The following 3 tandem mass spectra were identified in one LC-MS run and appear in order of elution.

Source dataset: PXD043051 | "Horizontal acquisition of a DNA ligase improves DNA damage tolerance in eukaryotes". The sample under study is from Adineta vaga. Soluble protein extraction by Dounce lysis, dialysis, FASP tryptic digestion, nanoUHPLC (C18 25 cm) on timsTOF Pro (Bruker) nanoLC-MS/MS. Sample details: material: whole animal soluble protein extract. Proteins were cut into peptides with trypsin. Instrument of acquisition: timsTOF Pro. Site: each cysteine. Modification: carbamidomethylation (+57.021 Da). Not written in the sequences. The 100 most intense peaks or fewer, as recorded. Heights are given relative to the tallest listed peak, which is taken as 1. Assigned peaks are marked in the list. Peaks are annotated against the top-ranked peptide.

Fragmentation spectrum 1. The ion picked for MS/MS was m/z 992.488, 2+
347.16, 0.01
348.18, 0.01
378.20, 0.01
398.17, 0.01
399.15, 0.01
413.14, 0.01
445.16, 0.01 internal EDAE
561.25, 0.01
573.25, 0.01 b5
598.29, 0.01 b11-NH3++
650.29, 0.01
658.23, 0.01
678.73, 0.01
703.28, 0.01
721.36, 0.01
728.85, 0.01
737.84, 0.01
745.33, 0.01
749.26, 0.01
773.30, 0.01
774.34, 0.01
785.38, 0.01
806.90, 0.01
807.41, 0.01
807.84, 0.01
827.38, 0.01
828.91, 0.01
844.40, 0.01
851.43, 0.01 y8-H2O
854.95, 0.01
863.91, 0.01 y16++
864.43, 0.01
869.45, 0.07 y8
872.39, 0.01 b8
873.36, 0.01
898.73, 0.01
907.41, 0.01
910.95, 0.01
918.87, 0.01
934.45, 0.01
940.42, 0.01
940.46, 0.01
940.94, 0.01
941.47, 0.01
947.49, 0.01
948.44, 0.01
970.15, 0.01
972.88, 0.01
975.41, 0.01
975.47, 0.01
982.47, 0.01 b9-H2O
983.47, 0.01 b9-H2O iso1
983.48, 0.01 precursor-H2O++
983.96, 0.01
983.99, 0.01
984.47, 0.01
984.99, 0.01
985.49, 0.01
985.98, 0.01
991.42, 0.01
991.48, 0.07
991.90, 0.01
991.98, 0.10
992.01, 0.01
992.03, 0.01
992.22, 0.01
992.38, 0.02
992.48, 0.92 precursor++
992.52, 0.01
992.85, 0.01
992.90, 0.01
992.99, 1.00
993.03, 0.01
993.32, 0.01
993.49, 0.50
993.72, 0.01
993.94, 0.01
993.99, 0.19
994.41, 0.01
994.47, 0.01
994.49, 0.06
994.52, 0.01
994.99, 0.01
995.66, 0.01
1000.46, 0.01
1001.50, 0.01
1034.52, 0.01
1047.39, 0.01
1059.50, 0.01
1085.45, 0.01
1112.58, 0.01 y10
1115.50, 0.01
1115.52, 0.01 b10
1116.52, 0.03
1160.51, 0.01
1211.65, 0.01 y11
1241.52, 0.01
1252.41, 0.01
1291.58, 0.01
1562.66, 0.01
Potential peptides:
1. KEDAEEAVKDPNPTIDGR (confidence 90%)
Modified residues: none; Intensity explained: 30%; Observed mass: 1982.961 Da

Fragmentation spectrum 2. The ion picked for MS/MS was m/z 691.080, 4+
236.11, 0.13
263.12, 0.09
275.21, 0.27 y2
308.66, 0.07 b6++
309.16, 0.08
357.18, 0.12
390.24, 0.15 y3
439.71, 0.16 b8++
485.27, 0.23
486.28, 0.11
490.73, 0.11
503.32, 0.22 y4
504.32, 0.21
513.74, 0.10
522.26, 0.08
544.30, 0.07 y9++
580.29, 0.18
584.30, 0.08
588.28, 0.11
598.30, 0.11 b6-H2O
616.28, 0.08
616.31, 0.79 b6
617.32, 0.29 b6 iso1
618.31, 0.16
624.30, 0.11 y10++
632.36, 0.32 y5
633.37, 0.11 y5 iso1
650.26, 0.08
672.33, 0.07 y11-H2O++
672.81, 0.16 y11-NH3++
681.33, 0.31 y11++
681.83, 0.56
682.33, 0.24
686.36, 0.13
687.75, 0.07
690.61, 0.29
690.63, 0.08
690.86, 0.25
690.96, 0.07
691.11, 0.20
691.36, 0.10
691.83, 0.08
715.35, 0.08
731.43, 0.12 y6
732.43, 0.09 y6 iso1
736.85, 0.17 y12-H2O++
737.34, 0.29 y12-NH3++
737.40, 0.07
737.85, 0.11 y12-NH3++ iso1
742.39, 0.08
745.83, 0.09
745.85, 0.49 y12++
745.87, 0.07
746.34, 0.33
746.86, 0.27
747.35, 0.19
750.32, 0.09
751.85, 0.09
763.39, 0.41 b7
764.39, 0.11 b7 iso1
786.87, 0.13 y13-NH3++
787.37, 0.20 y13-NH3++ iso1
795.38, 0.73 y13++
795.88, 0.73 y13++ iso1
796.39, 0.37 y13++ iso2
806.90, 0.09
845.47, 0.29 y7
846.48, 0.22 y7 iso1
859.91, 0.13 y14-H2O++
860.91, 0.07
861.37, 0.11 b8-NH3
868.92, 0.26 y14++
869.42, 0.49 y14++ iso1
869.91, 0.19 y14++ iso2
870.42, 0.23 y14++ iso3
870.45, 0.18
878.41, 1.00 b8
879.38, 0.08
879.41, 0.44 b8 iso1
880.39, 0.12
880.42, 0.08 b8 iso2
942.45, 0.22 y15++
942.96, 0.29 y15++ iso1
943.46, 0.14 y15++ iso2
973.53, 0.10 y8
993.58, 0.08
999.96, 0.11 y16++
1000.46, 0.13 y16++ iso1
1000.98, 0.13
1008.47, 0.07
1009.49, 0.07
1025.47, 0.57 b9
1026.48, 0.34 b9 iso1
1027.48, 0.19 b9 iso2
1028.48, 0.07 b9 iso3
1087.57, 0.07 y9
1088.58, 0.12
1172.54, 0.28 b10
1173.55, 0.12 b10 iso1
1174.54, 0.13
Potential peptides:
1. KPATAM[Oxidation]FDFFVENCNQNVEIDKK (confidence 95%)
Modified residues: oxidation on M6; Intensity explained: 67%; Source protein: Uncharacterized protein (EDS130_LOCUS15777, A0A814QGM8); Position in protein: 172-194; Observed mass: 2760.291 Da

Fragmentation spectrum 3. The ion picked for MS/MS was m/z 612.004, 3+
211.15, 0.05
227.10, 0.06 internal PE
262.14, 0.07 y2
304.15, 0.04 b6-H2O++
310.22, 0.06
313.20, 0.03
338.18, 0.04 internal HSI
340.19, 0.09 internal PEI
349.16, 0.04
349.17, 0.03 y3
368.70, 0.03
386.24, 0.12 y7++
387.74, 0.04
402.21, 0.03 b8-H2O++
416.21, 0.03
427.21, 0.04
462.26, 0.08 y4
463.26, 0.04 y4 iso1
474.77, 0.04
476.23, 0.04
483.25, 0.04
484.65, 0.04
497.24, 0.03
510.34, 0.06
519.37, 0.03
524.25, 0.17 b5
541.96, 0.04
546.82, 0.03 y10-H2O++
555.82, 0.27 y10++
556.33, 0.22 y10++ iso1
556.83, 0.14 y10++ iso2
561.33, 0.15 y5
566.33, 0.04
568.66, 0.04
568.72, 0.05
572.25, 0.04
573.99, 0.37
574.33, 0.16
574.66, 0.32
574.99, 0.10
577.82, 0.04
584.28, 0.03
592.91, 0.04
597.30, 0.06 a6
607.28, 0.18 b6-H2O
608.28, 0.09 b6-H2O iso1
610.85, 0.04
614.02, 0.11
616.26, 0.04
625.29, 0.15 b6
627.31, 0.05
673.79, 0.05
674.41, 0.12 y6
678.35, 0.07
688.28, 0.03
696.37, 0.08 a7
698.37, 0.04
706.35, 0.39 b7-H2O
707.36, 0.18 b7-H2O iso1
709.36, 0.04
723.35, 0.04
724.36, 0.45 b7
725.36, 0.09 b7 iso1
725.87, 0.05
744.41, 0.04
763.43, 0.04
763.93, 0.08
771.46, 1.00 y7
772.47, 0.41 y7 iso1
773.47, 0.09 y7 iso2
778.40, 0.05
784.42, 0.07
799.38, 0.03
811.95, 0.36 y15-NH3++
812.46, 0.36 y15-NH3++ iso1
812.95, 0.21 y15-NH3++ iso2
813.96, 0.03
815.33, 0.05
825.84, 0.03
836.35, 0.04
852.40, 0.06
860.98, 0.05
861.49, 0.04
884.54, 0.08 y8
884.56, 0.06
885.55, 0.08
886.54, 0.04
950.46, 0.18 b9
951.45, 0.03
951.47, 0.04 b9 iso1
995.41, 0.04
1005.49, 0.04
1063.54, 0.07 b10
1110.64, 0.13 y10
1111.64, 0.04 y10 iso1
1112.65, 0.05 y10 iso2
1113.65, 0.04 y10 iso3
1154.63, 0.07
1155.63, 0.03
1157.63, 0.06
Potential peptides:
1. GHSIETVPEIPLVLSDK (confidence 99%)
Modified residues: none; Intensity explained: 65%; Observed mass: 1832.990 Da